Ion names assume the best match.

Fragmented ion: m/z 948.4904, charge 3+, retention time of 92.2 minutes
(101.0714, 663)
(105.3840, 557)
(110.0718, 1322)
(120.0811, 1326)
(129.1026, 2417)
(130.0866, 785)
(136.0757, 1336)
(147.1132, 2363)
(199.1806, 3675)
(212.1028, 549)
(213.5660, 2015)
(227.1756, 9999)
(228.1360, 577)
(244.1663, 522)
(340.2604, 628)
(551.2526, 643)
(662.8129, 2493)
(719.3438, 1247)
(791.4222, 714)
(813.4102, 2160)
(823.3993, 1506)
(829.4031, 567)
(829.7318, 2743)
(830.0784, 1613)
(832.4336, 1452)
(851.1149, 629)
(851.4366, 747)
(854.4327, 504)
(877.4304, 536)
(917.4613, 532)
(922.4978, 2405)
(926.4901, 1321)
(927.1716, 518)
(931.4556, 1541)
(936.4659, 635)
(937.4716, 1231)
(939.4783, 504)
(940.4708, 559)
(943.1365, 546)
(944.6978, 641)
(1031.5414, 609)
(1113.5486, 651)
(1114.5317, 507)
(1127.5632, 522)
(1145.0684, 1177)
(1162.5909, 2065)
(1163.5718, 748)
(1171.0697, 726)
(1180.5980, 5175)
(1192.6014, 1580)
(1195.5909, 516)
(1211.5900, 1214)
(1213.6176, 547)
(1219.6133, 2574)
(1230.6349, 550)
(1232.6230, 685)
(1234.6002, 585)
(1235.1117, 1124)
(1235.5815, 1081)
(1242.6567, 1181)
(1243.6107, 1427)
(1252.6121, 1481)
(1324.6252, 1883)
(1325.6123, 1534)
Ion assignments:
147.1132 y1 +K
1180.5980 y11
1252.6121 y22^2+
227.1756 b2 +LL
340.2604 b3 +L
832.4336 b14^2+
129.1026 y1-H2O
130.0866 y1-NH3
1162.5909 y11-H2O
1163.5718 y11-NH3
1243.6107 y22-H2O^2+
199.1806 a2
110.0718 imm H
What it could be:
1. LLLPW[Dioxidation]LEARIHEGCEEPATHNALAK [doubtful]
2. LLLPWLEARIHEGC[Dioxidation]EEPATHNALAK [doubtful]

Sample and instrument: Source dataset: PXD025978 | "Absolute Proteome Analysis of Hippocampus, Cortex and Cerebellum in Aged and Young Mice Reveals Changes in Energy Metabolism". Source species: Mus musculus. Protease for the digest: trypsin. Instrument: Q Exactive HF (fragmentation by HCD).